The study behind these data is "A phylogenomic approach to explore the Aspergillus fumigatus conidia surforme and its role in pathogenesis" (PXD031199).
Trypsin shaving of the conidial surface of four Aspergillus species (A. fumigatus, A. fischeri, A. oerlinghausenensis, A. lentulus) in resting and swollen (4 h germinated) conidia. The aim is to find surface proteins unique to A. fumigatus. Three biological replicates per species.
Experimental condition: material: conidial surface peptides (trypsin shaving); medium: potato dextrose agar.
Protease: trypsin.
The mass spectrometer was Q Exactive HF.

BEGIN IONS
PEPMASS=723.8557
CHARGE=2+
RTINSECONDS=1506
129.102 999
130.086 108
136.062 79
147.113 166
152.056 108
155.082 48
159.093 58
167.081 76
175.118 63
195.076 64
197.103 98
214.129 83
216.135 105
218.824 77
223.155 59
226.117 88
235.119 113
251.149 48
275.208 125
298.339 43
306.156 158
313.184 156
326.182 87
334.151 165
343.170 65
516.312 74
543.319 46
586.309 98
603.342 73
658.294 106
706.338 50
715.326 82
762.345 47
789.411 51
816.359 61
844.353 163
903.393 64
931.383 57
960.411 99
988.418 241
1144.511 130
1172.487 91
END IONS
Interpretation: GREWEGESGPSKK
Match probability: 99%
Mods: none
Elemental formula: C61H95N19O22
Calculated monoisotopic mass: 1445.6899 Da
Explained intensity: 65%
Cleavages seen: 9 of 12
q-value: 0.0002
Order not shown by the fragments: G1-R2, W4-E5, P10-S11
Fragment matches: 147.113 = y1 | 275.208 = y2 | 516.312 = y5 | 603.342 = y6 | 789.411 = y8 | 214.129 = b2 | 343.170 = b3 | 658.294 = b5 | 715.326 = b6 | 844.353 = b7 | 931.383 = b8 | 988.418 = b9 | 1172.487 = b11 | 129.102 = y1-H2O | 130.086 = y1-NH3 | 586.309 = y6-NH3 | 197.103 = b2-NH3 | 816.359 = a7 | 903.393 = a8 | 960.411 = a9 | 313.184 = PSK internal | 159.093 = imm(W)